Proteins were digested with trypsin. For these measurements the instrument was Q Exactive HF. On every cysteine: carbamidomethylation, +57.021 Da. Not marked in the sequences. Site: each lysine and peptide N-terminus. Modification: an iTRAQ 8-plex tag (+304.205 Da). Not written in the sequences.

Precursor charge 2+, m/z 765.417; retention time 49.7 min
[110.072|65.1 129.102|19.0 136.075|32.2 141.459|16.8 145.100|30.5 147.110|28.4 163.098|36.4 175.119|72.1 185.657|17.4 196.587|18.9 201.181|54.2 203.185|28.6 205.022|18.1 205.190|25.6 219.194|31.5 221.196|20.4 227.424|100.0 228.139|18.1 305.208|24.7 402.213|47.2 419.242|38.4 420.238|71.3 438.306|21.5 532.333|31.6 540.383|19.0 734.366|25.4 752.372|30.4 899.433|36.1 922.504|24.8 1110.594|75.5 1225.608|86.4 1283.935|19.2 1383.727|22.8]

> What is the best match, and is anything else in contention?
DSTGSFVLPFR
Reliability: 0.99

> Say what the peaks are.
y1 +R = 175.119, y3 +PF = 419.242, y4 +L = 532.333, y8 = 922.504, y10 +ST = 1110.594, b1 +D = 420.238, b5 = 752.372, b6 +F = 899.433, y3-NH3 = 402.213, b5-H2O = 734.366

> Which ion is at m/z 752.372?
m/z 752.372 = b5; the first 5 residues (DSTGS), charge 1+.

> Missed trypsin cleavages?
No missed cleavages.

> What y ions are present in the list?
y1, y3, y4, y8 and y10.